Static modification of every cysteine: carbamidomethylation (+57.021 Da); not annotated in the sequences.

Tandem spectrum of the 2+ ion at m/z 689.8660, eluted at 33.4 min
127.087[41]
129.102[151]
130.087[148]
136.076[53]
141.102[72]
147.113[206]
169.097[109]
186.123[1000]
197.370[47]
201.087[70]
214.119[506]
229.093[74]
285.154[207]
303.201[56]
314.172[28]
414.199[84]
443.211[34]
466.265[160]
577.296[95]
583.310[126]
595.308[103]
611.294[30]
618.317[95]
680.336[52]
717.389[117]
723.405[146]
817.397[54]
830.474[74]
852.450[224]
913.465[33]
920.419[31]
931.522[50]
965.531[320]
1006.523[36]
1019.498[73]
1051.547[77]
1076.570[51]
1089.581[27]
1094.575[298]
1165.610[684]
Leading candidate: NVAELEKEYGVK
Confidence: 0.99
Close rivals: none
Mods: none; Molecular formula: C61H99N15O21; Monoisotopic mass: 1377.7140 Da; Error: +2.5 ppm; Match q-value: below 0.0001; From protein: L-xylulose reductase (SMACR_05842, A0A8S8ZL83); Order not fixed by the main ion series: N1-V2, G10-V11
What each peak is:
y1-H2O	129.102
y1-NH3	130.087
Imm-Y	136.076
y1	147.113
a2	186.123
int(AE)	201.087
b2	214.119
b3	285.154
y3	303.201
int(AEL)	314.172
b4	414.199
int(AELE)	443.211
y4	466.265
y5-H2O	577.296
y10^2	583.310
y5	595.308
y6	723.405
y7	852.450
b8	913.465
y8	965.531
y9-H2O	1076.570
y9	1094.575
y10	1165.610

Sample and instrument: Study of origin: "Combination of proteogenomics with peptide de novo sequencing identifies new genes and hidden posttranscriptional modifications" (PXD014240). The sample is from Sordaria macrospora. Experimental condition: strain: R19027 (wild type); genotype: wild type; genome: PRJNA391581; material: mycelium; time: 7 days; medium: BMM liquid medium; method: trypsin digestion, pH 8. The enzyme used for digestion was trypsin.